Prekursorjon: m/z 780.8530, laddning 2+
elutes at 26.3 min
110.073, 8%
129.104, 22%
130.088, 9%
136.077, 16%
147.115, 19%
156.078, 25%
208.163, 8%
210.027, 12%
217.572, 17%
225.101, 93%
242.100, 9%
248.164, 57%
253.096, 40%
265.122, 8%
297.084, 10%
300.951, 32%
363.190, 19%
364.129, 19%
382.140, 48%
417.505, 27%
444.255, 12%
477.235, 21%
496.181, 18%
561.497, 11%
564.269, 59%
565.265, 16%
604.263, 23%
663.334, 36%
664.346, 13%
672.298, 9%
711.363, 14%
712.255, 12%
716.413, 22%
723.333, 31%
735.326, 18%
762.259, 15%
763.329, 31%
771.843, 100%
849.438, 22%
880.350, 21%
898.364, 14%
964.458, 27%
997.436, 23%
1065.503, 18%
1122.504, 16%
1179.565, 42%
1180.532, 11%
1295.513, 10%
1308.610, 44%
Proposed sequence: N(+0.98)HENTDSVVSNDTK (firm, 99%)
Mods: deamidation on N1 | Elemental formula: C61H97N19O29 | Theoretical neutral mass: 1559.6700 Da | Bonds covered: 12 of 13 | Measured neutral mass: 1559.691 Da | Residues whose order the peaks leave open: S7-V8
Assigned peaks:
- 147.115: y1 +K
- 248.164: y2 +T
- 363.190: y3 +D
- 477.235: y4 +N
- 564.269: y5 +S
- 663.334: y6 +V
- 849.438: y8 +SV
- 964.458: y9 +D
- 1065.503: y10 +T
- 1179.565: y11 +N
- 1308.610: y12 +E
- 723.333: y13 2+ +H
- 253.096: b2 +N(+0.98)H
- 382.140: b3 +E
- 496.181: b4 +N
- 712.255: b6 +TD
- 898.364: b8 +SV
- 997.436: b9 +V
- 129.104: y1-H2O
- 130.088: y1-NH3
- 364.129: b3-H2O
- 880.350: b8-H2O
- 1295.513: b12-H2O
- 225.101: a2
- 771.843: precursor-H2O 2+
- 110.073: imm. H

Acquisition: Sample conditions: material: bacterial cells; medium: meat simulation medium; time: exponential growth phase. Peptides were produced with trypsin as the protease. MS/MS on Q Exactive HF-X, fragmentation by HCD.